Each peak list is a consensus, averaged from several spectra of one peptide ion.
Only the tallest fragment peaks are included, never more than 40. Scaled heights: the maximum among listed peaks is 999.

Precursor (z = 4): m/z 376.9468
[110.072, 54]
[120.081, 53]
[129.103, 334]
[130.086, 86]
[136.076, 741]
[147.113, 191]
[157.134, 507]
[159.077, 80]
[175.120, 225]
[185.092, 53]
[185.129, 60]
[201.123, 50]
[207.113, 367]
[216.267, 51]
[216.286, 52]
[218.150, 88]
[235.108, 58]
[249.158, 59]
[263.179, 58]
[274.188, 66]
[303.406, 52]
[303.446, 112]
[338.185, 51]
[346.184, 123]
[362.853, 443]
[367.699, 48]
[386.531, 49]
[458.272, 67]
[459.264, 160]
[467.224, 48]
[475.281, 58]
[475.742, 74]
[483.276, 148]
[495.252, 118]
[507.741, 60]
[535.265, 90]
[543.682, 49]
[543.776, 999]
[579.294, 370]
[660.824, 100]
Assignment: ALYAPTRQHYER (99%)
Modified residues: none
Chemical formula: C67H101N21O19
Calculated monoisotopic mass: 1503.7583 Da
Matched intensity: 66%
Backbone bonds with an ion: 6 of 11
Protein match: Iron uptake system component EfeO (efeO, P0AB24)
Location: 171-182
Residues whose order the peaks leave open: A1-L2, T6-H9, Y10-E11
Annotation: immonium H (110.072), immonium Y (136.076), a2+ (157.134), y1+ (175.120), b2+ (185.129), internal-YA-CO (207.113), internal-YA (235.108), y8+++ (362.853), y9+++ (386.531), y3+ (467.224), y7++ (495.252), y8-NH3++ (535.265), y8++ (543.776), y9++ (579.294), y10++ (660.824)

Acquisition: Organism of origin: Escherichia coli. Fragmented by HCD.